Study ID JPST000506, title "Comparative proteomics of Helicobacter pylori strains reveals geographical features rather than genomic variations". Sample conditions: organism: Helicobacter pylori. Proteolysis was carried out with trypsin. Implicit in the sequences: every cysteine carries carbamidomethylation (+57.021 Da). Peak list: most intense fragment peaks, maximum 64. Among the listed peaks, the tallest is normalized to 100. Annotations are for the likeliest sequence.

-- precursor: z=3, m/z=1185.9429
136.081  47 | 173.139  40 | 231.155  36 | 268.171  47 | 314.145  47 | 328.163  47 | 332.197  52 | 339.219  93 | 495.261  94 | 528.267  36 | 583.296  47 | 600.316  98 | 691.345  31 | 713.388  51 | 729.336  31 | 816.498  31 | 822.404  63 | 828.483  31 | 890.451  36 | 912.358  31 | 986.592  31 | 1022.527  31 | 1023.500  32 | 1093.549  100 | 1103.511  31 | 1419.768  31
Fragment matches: 332.197 y3 | 495.261 y4 | 822.404 y7 | 1022.527 y9 | 1093.549 y10 | 1419.768 y13 | 691.345 y6-NH3 | 713.388 b8-H2O | 328.163 VNN internal
Likeliest peptide: LSVGLFGGIALAGTSWLNSEYVNLATVNNVYNAK - 0.60
Neutral mass: 3554.807 Da